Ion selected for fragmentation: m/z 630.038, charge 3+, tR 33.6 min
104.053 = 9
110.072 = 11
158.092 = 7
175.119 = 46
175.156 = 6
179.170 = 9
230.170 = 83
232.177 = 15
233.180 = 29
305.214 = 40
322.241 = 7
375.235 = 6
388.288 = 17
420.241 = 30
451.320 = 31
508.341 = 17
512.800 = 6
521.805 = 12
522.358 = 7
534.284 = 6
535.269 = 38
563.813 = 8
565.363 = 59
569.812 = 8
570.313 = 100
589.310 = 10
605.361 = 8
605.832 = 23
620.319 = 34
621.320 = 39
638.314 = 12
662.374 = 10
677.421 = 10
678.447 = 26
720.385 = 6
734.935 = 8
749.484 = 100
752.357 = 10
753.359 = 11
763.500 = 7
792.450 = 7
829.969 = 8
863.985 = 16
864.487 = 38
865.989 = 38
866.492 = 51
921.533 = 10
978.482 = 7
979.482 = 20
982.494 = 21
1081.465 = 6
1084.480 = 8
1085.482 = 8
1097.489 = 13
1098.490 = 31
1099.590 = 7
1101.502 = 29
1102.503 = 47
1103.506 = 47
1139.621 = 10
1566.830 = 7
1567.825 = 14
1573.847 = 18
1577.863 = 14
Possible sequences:
1. [TMTpro]-DDK[TMTpro]GN[Deamidated]AIGGK[TMTpro]: 99%
PTMs: a TMTpro tag on the N-terminus, a TMTpro tag on K3, deamidation on N5 and a TMTpro tag on K10; Chemical formula: C63[13C]21H141N15[15N]6O26; Calculated mass: 1887.0883 Da; Share of listed intensity explained: 38%; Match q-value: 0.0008; Taxon: Homo sapiens; Precursor neutral mass: 1887.092 Da; Residues whose order the peaks leave open: none
Ions assigned:
104.053 = 9 ?
110.072 = 11 ?
158.092 = 7 ?
175.119 = 46 ?
175.156 = 6 ?
179.170 = 9 ?
230.170 = 83 ?
232.177 = 15 ?
233.180 = 29 ?
305.214 = 40 intact tag
322.241 = 7 ?
375.235 = 6 ?
388.288 = 17 ?
420.241 = 30 b1
451.320 = 31 y1
508.341 = 17 y2
512.800 = 6 b4²⁺
521.805 = 12 ?
522.358 = 7 ?
534.284 = 6 ?
535.269 = 38 b2
563.813 = 8 ?
565.363 = 59 y3
569.812 = 8 ?
570.313 = 100 b5²⁺
589.310 = 10 ?
605.361 = 8 internal DK[TMTpro]G
605.832 = 23 b6²⁺
620.319 = 34 ?
621.320 = 39 ?
638.314 = 12 ?
662.374 = 10 b7²⁺
677.421 = 10 y8²⁺
678.447 = 26 y4
720.385 = 6 internal DK[TMTpro]GN[Deamidated]
734.935 = 8 y9²⁺
749.484 = 100 y5
752.357 = 10 ?
753.359 = 11 ?
763.500 = 7 ?
792.450 = 7 ?
829.969 = 8 ?
863.985 = 16 ?
864.487 = 38 ?
865.989 = 38 ?
866.492 = 51 ?
921.533 = 10 y7
978.482 = 7 ?
979.482 = 20 ?
982.494 = 21 ?
1081.465 = 6 ?
1084.480 = 8 ?
1085.482 = 8 ?
1097.489 = 13 ?
1098.490 = 31 ?
1099.590 = 7 ?
1101.502 = 29 ?
1102.503 = 47 ?
1103.506 = 47 ?
1139.621 = 10 b5
1566.830 = 7 ?
1567.825 = 14 ?
1573.847 = 18 ?
1577.863 = 14 ?

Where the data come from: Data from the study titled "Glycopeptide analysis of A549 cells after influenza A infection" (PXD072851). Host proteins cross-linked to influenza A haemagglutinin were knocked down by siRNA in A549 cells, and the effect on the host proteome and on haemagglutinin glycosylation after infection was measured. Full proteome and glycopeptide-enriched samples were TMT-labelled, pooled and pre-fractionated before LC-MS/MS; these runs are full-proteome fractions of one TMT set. Recorded for this sample: organism: Homo sapiens; influenza A virus; strain: A549; material: cells; fraction: F14. Cleaved with trypsin. How were the ions fragmented? By HCD.